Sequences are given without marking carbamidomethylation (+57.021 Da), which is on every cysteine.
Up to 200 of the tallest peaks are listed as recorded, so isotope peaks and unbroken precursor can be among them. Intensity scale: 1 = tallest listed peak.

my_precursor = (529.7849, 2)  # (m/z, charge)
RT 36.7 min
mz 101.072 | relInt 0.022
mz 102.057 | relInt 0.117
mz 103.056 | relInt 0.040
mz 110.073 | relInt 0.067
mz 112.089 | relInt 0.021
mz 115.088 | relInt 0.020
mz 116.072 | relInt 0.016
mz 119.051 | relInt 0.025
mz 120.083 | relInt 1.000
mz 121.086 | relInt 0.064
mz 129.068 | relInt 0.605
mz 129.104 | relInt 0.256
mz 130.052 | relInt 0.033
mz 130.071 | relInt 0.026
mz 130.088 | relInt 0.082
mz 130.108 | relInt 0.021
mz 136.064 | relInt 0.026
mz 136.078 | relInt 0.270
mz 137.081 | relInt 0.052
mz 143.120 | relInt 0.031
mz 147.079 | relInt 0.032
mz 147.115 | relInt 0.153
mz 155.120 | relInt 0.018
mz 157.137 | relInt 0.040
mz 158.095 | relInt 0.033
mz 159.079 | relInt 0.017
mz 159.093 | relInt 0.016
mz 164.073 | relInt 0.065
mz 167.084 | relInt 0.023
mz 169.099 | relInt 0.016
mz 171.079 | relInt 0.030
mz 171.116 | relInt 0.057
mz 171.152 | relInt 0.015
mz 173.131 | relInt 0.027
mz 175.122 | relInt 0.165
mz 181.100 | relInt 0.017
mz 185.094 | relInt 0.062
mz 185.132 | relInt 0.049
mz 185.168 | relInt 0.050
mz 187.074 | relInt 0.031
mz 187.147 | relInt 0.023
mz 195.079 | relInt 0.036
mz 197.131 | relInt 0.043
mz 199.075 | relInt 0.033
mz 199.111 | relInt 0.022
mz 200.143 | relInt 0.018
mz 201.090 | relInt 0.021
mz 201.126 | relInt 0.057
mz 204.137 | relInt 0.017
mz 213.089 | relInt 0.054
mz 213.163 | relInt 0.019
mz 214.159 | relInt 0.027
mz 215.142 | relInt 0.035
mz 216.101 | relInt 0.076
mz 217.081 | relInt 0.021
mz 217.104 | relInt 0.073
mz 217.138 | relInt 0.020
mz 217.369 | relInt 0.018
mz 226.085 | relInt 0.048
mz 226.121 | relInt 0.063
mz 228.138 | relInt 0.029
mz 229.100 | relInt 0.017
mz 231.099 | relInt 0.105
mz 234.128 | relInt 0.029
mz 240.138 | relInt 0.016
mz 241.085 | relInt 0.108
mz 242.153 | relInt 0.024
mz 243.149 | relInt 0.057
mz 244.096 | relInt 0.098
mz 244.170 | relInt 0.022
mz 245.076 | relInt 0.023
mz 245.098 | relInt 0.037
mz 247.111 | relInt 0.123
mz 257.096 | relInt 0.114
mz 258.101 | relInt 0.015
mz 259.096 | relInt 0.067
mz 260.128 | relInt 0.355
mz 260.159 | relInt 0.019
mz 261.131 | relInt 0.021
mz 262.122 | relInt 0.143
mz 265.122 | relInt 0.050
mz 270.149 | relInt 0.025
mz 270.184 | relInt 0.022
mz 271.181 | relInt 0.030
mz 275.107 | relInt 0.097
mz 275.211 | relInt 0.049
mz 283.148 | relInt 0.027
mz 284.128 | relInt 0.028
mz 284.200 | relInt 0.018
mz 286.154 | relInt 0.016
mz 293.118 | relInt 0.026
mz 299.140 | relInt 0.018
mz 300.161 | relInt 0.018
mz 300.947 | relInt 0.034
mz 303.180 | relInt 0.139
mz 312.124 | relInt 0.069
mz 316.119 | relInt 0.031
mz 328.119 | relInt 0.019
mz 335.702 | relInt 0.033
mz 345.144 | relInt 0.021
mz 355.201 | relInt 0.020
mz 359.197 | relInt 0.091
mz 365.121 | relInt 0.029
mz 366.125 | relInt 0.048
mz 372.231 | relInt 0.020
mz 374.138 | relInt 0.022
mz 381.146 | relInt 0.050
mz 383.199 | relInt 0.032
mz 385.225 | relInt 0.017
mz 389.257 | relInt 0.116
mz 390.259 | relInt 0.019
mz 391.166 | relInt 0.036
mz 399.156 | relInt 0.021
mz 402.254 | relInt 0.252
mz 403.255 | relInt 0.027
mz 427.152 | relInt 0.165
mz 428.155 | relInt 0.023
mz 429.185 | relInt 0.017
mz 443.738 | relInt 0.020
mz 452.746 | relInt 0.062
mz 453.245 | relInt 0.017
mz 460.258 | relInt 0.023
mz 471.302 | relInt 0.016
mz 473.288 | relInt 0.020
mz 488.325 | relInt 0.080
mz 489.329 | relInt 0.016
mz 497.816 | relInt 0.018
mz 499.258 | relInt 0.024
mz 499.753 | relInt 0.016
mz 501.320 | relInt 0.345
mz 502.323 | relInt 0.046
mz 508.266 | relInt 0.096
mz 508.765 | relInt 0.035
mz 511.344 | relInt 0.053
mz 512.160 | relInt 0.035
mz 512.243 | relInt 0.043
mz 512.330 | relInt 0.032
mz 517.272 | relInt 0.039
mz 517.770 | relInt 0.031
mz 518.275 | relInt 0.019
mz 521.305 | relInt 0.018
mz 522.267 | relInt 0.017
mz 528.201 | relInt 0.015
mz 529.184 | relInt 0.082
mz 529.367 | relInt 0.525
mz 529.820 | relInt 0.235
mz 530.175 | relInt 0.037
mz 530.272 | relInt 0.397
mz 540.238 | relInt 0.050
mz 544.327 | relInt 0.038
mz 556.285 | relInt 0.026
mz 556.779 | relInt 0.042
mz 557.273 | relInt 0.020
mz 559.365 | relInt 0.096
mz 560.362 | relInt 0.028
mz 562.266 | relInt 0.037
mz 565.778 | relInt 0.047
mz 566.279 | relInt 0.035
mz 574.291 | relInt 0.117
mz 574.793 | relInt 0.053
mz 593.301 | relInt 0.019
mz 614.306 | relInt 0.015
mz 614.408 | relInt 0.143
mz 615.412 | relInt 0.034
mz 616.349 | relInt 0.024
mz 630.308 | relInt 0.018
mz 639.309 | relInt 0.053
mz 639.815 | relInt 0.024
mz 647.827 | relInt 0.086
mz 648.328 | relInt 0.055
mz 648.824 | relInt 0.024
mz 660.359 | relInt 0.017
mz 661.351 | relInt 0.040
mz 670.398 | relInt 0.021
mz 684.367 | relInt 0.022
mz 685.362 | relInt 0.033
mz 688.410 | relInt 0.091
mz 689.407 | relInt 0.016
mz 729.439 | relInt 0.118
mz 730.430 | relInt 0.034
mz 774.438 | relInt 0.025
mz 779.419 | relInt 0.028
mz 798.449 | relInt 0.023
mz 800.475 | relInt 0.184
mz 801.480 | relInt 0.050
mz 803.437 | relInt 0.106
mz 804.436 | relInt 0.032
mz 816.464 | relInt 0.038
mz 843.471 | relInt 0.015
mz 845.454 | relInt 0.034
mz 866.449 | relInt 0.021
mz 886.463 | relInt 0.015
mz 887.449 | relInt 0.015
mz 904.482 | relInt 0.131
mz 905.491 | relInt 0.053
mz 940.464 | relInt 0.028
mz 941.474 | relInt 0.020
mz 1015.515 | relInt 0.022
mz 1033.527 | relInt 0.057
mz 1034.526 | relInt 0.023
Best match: EEADIVVGAR
How sure: 99%
PTMs: none | Mass error: +14.0 ppm | Matched intensity: 20% | Cleavages seen: 7 of 9 | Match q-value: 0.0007 | Organism: Brochothrix thermosphacta | Measured neutral mass: 1057.555 Da | Order taken from the database: G8-A9
Fragment matches:
a1 102.057
imm. R-NH3 112.089
y1-NH3 158.095
y1 175.122
int VGA 228.138
a2 231.099
b2-H2O 241.085
b2 259.096
y3-NH3 286.154
int ADI 300.161
y3 303.180
b3-H2O 312.124
int EAD 316.119
y4-NH3 385.225
y4 402.254
y4 M+1 403.255
b4-H2O 427.152
b4-H2O M+1 428.155
y5 501.320
y5 M+1 502.323
b5-H2O 540.238
y6 614.408
y6 M+1 615.412
b6-H2O 639.309
y7 729.439
y8 800.475
y8 M+1 801.480
b9-H2O 866.449

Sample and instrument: Experimental condition: material: bacterial cells; medium: meat simulation medium; time: exponential growth phase. Digestion: trypsin. For these measurements the instrument was Q Exactive HF-X and fragmentation was done by HCD.